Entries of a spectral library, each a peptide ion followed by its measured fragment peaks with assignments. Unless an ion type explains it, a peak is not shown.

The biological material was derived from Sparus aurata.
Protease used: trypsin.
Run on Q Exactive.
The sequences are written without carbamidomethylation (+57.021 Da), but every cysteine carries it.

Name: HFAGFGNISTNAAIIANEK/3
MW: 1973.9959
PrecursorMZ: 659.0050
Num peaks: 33
147.113 112 y1
172.072 115 int GN
186.087 173 int NA
257.125 108 int NAA
257.139 163 a2
258.144 186 y2-H2O
276.154 94 y2
285.134 316 b2
298.211 81 int AII
299.173 57 int IAN
338.161 128 b3-H2O
356.172 169 b3
373.172 73 y3-NH3
374.167 76 int STNA
390.197 246 y3
413.193 91 b4
422.706 80 b8++
444.207 92 y4-NH3
461.234 416 y4
560.260 149 b5
574.318 388 y5
609.285 86 b12++
617.283 182 b6
687.402 323 y6
701.354 253 b14++
703.329 86 a7
731.324 999 b7
758.439 400 y7
829.476 128 y8
844.407 227 b8
914.418 56 b9-NH3
931.436 66 b9
943.518 112 y9
Certainty: 99%